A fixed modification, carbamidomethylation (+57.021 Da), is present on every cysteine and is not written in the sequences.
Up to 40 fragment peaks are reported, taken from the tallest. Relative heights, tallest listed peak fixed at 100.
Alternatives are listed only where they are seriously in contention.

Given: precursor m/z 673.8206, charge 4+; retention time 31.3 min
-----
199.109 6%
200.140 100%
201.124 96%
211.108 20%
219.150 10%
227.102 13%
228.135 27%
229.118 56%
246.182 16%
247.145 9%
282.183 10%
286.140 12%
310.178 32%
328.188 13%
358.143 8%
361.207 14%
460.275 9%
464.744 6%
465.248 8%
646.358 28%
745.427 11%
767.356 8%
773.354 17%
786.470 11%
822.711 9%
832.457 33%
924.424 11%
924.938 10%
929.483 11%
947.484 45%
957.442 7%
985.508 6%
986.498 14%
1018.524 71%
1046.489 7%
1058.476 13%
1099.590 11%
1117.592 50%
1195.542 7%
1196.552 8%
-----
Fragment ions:
  957.442 y8
  1058.476 y9 +T
  1195.542 y10 +H
  924.424 y16^2
  1046.489 y18^2 +MI
  773.354 y20^3 +PE
  228.135 b2 +NI
  211.108 b2-17
  200.140 a2
  358.143 int PEM
  1196.552 y10 iso1
Possible peptides: {"NIFPEMISHSNNIHTNFEMTSTK": "90%"}
Modifications: none
Formula: C116H178N32O38S2
Error: +4.1 ppm
Bond coverage: 7 of 22
Neutral mass: 2691.253 Da
Order not shown by the fragments: N1-I2, P4-E5, M6-I7, S8-I13, N16-K23

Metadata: Conditions of this sample: organism: Plasmodium falciparum; strain: NF54; extract: streptavidin pull-down of biotinylated proteins; method: nanoLC-MS/MS Orbitrap Exploris 480 DDA positive mode. Digestion: trypsin. Peptide fragmentation: HCD.